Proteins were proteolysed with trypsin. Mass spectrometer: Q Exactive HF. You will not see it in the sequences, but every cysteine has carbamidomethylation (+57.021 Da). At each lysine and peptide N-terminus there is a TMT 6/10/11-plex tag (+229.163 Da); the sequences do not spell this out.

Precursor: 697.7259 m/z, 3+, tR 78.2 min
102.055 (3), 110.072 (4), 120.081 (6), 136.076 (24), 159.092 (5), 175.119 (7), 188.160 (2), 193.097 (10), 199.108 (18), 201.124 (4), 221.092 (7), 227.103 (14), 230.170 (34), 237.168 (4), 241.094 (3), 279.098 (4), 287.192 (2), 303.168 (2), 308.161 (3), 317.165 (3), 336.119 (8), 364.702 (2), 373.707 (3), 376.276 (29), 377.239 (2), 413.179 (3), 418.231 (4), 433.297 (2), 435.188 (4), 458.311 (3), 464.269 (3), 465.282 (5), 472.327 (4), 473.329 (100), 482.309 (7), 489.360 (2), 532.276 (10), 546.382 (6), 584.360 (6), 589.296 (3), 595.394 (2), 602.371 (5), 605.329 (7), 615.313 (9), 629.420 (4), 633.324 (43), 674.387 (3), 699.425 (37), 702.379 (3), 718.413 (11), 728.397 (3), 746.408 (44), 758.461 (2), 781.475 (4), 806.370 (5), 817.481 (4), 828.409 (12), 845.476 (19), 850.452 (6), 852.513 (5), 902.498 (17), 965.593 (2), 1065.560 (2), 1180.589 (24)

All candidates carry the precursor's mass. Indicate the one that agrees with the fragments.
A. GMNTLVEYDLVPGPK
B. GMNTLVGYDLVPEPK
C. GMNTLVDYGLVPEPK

B, i.e. GMNTLVGYDLVPEPK.

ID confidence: secure, 99%
Identified fragments: [(376.276, "y1"), (473.329, "y2"), (237.168, "y2^2+"), (602.371, "y3"), (699.425, "y4"), (287.192, "b1"), (418.231, "b2"), (532.276, "b3"), (633.324, "b4"), (746.408, "b5"), (845.476, "b6"), (902.498, "b7"), (1065.560, "b8"), (1180.589, "b9"), (584.360, "y3-H2O"), (615.313, "b4-H2O"), (728.397, "b5-H2O"), (605.329, "a4"), (718.413, "a5"), (817.481, "a6"), (193.097, "int GY-CO"), (199.108, "int PE-CO"), (221.092, "int GY"), (227.103, "int PE"), (279.098, "int YD"), (336.119, "int GYD"), (435.188, "int VGYD"), (102.055, "immonium E"), (136.076, "immonium Y"), (230.170, "cleaved tag")]